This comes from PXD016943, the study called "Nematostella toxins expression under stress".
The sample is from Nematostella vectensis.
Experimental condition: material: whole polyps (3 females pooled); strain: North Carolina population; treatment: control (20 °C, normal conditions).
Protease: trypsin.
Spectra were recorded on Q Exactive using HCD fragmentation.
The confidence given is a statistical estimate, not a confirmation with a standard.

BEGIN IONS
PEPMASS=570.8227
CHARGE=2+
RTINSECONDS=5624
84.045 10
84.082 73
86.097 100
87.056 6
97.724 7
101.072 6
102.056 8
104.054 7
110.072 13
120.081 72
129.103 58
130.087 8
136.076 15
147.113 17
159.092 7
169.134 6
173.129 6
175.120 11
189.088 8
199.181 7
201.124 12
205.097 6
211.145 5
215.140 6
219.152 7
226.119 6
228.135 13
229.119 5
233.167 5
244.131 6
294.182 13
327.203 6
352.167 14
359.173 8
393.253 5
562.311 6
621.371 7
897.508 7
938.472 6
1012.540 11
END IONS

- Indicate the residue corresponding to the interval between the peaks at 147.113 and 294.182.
  The step is 147.069; phenylalanine (F) has residue mass 147.068 and matches it.

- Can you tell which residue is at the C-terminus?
  Lysine, symbol K.

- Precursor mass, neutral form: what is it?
  A neutral mass of 1139.631 Da follows from (m/z − 1.00728) × 2.

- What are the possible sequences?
  KDYILDVFK
Match probability: 0.99

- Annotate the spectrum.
  * 84.082 = imm. K-NH3
* 86.097 = imm. L/I
* 120.081 = imm. F
* 129.103 = y1-H2O
* 130.087 = y1-NH3
* 136.076 = imm. Y
* 147.113 = y1
* 201.124 = int LD-CO
* 226.119 = b2-H2O
* 229.119 = int LD
* 244.131 = b2
* 294.182 = y2
* 393.253 = y3
* 562.311 = prec-NH3++
* 621.371 = y5
* 897.508 = y7
* 1012.540 = y8